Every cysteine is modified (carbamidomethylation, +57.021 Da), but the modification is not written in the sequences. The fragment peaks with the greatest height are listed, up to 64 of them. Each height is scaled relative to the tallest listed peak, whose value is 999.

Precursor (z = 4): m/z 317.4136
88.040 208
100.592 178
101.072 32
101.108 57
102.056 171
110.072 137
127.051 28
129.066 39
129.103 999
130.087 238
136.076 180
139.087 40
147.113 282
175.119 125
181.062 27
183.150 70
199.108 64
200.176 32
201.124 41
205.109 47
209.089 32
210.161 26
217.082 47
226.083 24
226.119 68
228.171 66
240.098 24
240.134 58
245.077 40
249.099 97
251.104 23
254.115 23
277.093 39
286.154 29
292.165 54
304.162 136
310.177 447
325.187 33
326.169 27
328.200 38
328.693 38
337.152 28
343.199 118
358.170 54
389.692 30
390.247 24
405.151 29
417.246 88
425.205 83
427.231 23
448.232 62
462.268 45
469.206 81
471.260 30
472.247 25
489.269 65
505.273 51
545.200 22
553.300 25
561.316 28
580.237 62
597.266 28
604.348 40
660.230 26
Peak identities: 147.113 -> y1 +K, 310.177 -> y2 +Y, 425.205 -> y3 +D, 553.300 -> y4 +K, 228.171 -> b2 +KV, 343.199 -> b3 +D, 129.103 -> y1-H2O, 130.087 -> y1-NH3, 292.165 -> y2-H2O, 389.692 -> y6-NH3++, 210.161 -> b2-H2O, 325.187 -> b3-H2O, 326.169 -> b3-NH3, 101.108 -> a1, 200.176 -> a2, 88.040 -> imm. D, 101.072 -> imm. Q, 102.056 -> imm. E, 136.076 -> imm. Y
Sequence: KVDEQNKDYK (confidence 99%)
PTMs: none | Elemental formula: C54H87N15O20 | Species: Mus musculus | Measured neutral mass: 1265.625 Da | Stretches of unproven order: K1-V2, E4-N6

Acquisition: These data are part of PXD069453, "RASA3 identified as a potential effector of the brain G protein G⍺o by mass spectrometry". Sample source (organism): Mus musculus. Recorded for this sample: material: whole brain lysate immunoprecipitate; treatment: anti-Gαo IP, GTPγS; dose: 100 µM nucleotide; extract: gel plug in-gel tryptic digest. Proteins were digested with trypsin. Fragmentation: HCD; instrument: Q Exactive Plus.